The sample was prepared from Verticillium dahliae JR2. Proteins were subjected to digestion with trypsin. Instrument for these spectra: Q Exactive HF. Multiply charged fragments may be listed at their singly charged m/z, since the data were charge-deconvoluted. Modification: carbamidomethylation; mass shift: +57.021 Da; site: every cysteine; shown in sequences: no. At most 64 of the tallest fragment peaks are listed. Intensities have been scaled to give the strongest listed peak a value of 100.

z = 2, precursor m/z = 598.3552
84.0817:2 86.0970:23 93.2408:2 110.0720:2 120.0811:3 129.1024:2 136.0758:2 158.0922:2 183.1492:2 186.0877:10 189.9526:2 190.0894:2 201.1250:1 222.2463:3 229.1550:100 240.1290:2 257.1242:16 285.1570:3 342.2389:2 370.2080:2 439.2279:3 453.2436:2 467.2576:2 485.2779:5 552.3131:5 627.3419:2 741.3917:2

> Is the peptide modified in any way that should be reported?
None.

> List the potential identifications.
NAALTVGNILPL [99%]

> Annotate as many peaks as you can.
86.0970 (imm L/I), 158.0922 (a(2)), 186.0877 (b(2)), 201.1250 (int. TV), 229.1550 (y(2)), 257.1242 (b(3)), 285.1570 (int. GNI), 342.2389 (y(3)), 370.2080 (b(4)), 453.2436 (b(5)-H2O), 552.3131 (b(6)-H2O), 627.3419 (b(7)), 741.3917 (b(8))

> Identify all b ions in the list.
b2, b3, b4, b7 and b8.

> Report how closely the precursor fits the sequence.
Taking 598.3559 as the calculated m/z, the error equals -1.1 ppm.